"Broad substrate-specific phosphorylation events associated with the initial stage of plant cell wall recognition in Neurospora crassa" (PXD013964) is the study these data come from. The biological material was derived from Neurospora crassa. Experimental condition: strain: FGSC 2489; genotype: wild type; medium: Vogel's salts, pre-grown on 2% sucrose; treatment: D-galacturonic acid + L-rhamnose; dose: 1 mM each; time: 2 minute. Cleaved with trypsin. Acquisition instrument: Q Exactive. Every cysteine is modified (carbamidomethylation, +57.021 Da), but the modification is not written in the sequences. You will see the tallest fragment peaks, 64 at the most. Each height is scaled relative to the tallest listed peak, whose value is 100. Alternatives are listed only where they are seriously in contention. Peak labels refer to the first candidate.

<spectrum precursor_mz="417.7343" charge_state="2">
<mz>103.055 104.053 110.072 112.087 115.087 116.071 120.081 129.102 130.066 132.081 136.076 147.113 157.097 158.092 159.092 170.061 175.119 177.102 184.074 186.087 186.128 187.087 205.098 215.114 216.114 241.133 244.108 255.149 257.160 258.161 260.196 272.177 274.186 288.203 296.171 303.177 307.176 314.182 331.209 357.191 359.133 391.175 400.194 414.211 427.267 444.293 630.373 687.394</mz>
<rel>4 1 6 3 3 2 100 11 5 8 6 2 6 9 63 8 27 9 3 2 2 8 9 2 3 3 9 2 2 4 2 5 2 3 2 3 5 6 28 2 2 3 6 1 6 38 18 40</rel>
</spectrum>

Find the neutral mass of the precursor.
Using (m/z − 1.00728) × 2, the mass is 833.454 Da.

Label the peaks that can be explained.
Imm-R-NH3 at 112.087; Imm-F at 120.081; int GV-CO at 129.102; int GV at 157.097; y1-NH3 at 158.092; Imm-W at 159.092; y1 at 175.119; a2 at 177.102; b2-H2O at 187.087; b2 at 205.098; int GW-CO at 216.114; int GW at 244.108; y2-NH3 at 257.160; y2 at 274.186; y5-NH3^2 at 307.176; y3-NH3 at 314.182; y3 at 331.209; int GWL at 357.191; b3 at 391.175; int GWLG at 414.211; y4-NH3 at 427.267; y4 at 444.293; y5 at 630.373; y6 at 687.394

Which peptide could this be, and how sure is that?
- FGWLGVR (confidence 0.99)

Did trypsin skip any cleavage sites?
No site was missed.

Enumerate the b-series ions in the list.
b2 and b3.

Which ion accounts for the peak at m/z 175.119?
The m/z 175.119 peak is y1, meaning the last residue (R), charge 1+.

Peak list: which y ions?
y1, y2, y3, y4, y5 and y6.